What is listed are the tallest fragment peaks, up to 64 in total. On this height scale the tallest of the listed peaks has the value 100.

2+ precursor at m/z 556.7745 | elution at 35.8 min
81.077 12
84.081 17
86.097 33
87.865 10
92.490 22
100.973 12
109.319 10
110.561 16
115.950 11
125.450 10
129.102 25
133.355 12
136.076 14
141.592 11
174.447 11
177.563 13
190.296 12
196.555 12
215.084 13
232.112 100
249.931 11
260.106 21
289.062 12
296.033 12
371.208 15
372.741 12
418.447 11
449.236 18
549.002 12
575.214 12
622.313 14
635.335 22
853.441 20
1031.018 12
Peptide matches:
  C[Carbamidomethyl]VAFVSTGGSK, probability 90%
Modified residues: carbamidomethylation on C1
Error: +1.1 ppm
Share of listed intensity explained: 38%
Bonds covered: 3 of 10
Protein: 6-phosphogluconolactonase (PGLS, A0A671XR35)
Species: Sparus aurata
Order taken from the database: C1-V2, A3-F4, V5-S6, T7-K11
Marked peaks: 84.081 immonium K-NH3 | 129.102 y1-H2O | 232.112 a2 | 260.106 b2 | 449.236 y5 | 635.335 y7 | 853.441 y9

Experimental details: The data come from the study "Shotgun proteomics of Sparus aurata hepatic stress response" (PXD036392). Origin (species): Sparus aurata. Sample details: material: liver; trial: net handling; time: 45 days. Enzymatic digestion was performed using trypsin. Spectra were acquired on Q Exactive.